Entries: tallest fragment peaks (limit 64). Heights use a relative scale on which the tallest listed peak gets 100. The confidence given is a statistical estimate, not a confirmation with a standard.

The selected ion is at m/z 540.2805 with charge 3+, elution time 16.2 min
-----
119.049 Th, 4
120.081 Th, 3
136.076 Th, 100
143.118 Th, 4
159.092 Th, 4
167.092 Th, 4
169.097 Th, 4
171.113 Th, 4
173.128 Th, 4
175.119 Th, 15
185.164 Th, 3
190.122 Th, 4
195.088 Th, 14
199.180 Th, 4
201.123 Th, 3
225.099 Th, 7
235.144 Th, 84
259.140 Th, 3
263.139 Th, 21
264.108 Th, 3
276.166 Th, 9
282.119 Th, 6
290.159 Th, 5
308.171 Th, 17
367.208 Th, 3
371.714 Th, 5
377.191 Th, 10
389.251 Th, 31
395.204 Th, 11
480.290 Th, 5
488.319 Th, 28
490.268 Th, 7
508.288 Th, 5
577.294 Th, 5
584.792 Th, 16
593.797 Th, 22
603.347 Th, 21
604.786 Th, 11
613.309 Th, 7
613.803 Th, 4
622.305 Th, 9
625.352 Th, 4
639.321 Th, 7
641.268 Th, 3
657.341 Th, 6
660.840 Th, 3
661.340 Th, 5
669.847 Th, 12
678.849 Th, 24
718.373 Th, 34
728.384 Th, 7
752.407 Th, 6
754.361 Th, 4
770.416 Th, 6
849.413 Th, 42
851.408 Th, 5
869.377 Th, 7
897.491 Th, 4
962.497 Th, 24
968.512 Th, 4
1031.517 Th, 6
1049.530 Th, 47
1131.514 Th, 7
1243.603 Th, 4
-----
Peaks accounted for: 175.119 y1, 276.166 y2, 389.251 y3, 488.319 y4, 603.347 y5, 718.373 y6, 849.413 y7, 962.497 y8, 1049.530 y9, 593.797 y10++, 1243.603 y11, 622.305 y11++, 678.849 y12++, 728.384 y13++, 263.139 b2, 657.341 b6, 770.416 b7, 1131.514 b10, 259.140 y2-NH3, 1031.517 y9-H2O, 584.792 y10-H2O++, 669.847 y12-H2O++, 639.321 b6-H2O, 752.407 b7-H2O, 235.144 a2, 143.118 int IG-CO, 167.092 int GH-CO, 171.113 int IG, 173.128 int SI-CO, 195.088 int GH, 201.123 int SI, 225.099 int HS, 264.108 int GHS-H2O, 282.119 int GHS, 308.171 int IGH, 395.204 int IGHS, 136.076 imm(Y)
Sequence: YVIGHSIMDDVLTR
Assignment confidence: very strong
Next best: none in contention
PTMs: none | Precursor mass error: +0.7 ppm | Explained intensity: 84% | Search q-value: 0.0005 | Observed mass: 1617.820 Da | Order not fixed by the main ion series: none

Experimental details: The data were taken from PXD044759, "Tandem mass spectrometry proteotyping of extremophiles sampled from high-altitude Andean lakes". Experimental condition: organism: unclassified Chromatiaceae bacterium; strain: isolate SS13; material: cells. The proteins had been digested by trypsin. Acquisition instrument: Q Exactive HF.